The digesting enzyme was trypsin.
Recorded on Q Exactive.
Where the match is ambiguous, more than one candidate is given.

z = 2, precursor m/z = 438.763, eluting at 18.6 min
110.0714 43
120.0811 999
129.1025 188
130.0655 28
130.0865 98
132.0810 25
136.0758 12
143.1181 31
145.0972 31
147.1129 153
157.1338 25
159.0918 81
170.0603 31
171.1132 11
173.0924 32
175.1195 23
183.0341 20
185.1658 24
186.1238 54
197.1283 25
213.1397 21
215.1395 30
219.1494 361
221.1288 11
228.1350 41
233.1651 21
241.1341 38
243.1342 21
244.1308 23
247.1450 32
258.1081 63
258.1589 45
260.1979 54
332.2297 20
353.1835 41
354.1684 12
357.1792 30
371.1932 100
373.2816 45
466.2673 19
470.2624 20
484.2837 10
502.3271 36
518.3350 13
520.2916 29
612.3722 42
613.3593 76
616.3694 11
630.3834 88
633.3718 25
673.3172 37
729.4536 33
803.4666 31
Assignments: 120.0811 [imm(F)], 129.1025 [y1-H2O+], 130.0865 [y1-NH3+], 147.1129 [y1+], 215.1395 [internal EL-CO], 219.1494 [a2+], 228.1350 [internal VQ], 243.1342 [internal EL], 247.1450 [b2+], 258.1081 [internal QE], 260.1979 [y2+], 353.1835 [internal QEL-H2O], 357.1792 [internal VQE], 371.1932 [internal QEL], 373.2816 [y3+], 470.2624 [internal VQEL], 502.3271 [y4+], 612.3722 [y5-H2O+], 613.3593 [y5-NH3+], 630.3834 [y5+], 729.4536 [y6+]
Proposed sequence: FVQELIK, 0.98
Mods: none
Chemical formula: C42H69N9O11
Observed mass: 875.511 Da
Residues the ladder does not order: none